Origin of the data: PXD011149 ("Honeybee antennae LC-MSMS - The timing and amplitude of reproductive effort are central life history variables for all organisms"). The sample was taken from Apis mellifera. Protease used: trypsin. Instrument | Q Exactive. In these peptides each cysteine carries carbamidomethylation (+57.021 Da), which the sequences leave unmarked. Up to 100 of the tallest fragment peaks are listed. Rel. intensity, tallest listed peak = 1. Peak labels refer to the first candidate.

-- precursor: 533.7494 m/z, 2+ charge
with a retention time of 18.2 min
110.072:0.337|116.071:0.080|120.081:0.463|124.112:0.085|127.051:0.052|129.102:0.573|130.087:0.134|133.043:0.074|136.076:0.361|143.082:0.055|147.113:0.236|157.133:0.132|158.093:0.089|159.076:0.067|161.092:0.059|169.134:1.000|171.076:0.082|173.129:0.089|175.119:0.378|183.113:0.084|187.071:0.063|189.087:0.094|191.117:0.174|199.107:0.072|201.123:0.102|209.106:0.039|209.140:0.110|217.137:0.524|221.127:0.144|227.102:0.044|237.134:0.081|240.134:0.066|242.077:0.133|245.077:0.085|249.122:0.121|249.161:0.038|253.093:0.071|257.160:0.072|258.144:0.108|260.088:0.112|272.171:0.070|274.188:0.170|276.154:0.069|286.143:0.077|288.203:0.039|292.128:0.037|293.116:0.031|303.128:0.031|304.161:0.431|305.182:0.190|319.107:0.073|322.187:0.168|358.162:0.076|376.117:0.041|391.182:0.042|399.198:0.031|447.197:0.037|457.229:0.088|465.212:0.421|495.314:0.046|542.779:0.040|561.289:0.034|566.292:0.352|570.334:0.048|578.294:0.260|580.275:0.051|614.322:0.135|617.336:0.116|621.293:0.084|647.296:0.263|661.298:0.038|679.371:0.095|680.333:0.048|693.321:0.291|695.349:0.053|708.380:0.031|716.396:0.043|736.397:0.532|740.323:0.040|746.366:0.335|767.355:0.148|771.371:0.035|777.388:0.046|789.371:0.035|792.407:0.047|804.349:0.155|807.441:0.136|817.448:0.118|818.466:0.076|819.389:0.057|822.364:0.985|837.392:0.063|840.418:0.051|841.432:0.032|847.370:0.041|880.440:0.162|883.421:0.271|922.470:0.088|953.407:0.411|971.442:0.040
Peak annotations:
| m/z | ion |
|---|---|
| 147.113 | y1 |
| 305.182 | y3 |
| 465.212 | y4 |
| 578.294 | y5 |
| 693.321 | y6 |
| 822.364 | y7 |
| 953.407 | y8 |
| 129.102 | y1-H2O |
| 130.087 | y1-NH3 |
| 447.197 | y4-H2O |
| 804.349 | y7-H2O |
| 217.137 | a2 |
| 319.107 | internal-CGT |
| 358.162 | internal-EDI |
| 376.117 | internal-MED |
| 133.043 | imm. C(cam) |
What it could be:
  LMEDICGTK | confident, 99%
Matched intensity: 30%
Cleavages seen: 7 of 8
Protein: Atlastin (550886, A0A7M7LPU2)
Residues: 443-451
Stretches of unproven order: G7-T8